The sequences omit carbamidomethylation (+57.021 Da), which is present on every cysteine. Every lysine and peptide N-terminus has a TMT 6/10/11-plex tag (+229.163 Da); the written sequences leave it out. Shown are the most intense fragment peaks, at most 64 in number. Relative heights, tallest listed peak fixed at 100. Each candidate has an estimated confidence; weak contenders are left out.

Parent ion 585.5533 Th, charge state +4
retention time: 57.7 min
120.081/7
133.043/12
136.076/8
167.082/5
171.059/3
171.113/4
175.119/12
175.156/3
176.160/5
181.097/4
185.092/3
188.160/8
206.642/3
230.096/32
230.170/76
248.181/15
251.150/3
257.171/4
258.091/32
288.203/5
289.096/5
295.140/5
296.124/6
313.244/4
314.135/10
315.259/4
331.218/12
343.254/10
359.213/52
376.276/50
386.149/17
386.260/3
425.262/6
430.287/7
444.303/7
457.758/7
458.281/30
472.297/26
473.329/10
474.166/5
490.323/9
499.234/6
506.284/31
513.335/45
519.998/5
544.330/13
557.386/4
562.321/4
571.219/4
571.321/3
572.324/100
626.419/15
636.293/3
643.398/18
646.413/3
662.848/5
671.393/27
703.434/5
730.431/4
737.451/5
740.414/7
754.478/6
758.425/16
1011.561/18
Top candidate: EVNVSPCPTDPCQLHK - 99%
Chemical formula: C94[13C]8H165N25[15N]2O31S2
Monoisotopic mass: 2338.1815 Da
Mass error: +1.1 ppm
Matched intensity: 79%
Bonds covered: 12 of 15
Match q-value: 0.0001
From protein: NPC intracellular cholesterol transporter 2 (Npc2, Q9Z0J0)
Residues: 36-51
Organism: Mus musculus
Precursor neutral mass: 2338.184 Da
What each peak is: 376.276 [y1], 513.335 [y2], 257.171 [y2++], 626.419 [y3], 754.478 [y4], 457.758 [y5++], 1011.561 [y6], 506.284 [y6++], 662.848 [y9++], 359.213 [b1], 458.281 [b2], 572.324 [b3], 671.393 [b4], 758.425 [b5], 737.451 [y4-NH3], 740.414 [b5-H2O], 331.218 [a1], 430.287 [a2], 544.330 [a3], 643.398 [a4], 730.431 [a5], 167.082 [SP-H2O internal], 185.092 [SP internal], 230.096 [PC-CO internal], 251.150 [LH internal], 258.091 [PC internal], 289.096 [CQ internal], 296.124 [PTD-H2O internal], 314.135 [PTD internal], 386.149 [PCQ internal], 474.166 [CPTD internal], 499.234 [PCQL internal], 571.219 [PCPTD internal], 636.293 [PCQLH internal], 133.043 [immonium C(cam)], 230.170 [whole tag]

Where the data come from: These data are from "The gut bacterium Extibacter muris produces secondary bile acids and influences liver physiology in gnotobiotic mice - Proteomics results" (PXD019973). The sample material stems from Mus musculus. Liver lysed in urea/CHAPS buffer, desalted, TMT-10-plex labelled; nano-UPLC (C18, 150 min gradient) on Q Exactive HF; search against mouse UniProt in ProteomeDiscoverer 2.2. Conditions of this sample: material: liver. The digest was prepared with trypsin. The mass spectrometer was Q Exactive HF.